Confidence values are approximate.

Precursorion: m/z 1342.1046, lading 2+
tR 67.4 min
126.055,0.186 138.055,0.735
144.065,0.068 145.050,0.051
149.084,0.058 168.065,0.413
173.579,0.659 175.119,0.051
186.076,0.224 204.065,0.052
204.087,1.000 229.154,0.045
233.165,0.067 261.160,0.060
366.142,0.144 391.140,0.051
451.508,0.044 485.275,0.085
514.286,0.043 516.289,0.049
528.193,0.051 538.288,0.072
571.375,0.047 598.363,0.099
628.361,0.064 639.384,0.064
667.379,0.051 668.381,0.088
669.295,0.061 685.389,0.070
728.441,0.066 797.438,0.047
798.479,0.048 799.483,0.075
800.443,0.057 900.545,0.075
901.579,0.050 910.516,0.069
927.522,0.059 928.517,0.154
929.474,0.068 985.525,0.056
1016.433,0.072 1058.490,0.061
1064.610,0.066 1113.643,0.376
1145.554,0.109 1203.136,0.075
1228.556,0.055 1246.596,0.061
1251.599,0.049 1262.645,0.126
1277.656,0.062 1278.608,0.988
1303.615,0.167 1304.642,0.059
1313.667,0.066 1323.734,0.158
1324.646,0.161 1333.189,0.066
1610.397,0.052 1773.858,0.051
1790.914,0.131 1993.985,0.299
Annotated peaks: 538.288 y4, 929.474 y7 +EYV, 1058.490 y8 +E, 1145.554 y9 +S, 1246.596 y10 +T, 1303.615 y11 +G, 261.160 b2 +LF, 229.154 y2-NH3, 1228.556 y10-H2O, 233.165 a2, 138.055 ox HexNAc fragment, 144.065 ox HexNAc fragment, 168.065 ox HexNAc-2H2O, 186.076 ox HexNAc-H2O, 204.087 ox HexNAc, 366.142 ox HexHexNAc, 528.193 ox Hex2HexNAc, 1790.914 Y0, 1993.985 Y1
Likeliest peptide: LFLN(HexNAc2Hex3)GTSEEYVEYVK
Match confidence: highly likely, 90%
Chemical formula: C117H179N19O52; Error: -0.0 ppm; Bonds covered: 7 of 14; Precursor neutral mass: 2682.195 Da; Residues the ladder does not order: L1-F2, L3-N4, E9-V11, E12-K15

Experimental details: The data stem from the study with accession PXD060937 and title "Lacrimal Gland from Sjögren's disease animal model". The sample derives from Mus musculus. Conditions of this sample: material: lacrimal gland; strain: NOR/LtJ (NOD-derived); health: Sjögren's disease model (dry eye); time: 38 weeks of age; extract: urea lysate, S-Trap tryptic digest. Proteins were cut into peptides with trypsin. How were the spectra acquired? On Orbitrap Fusion ETD, using HCD.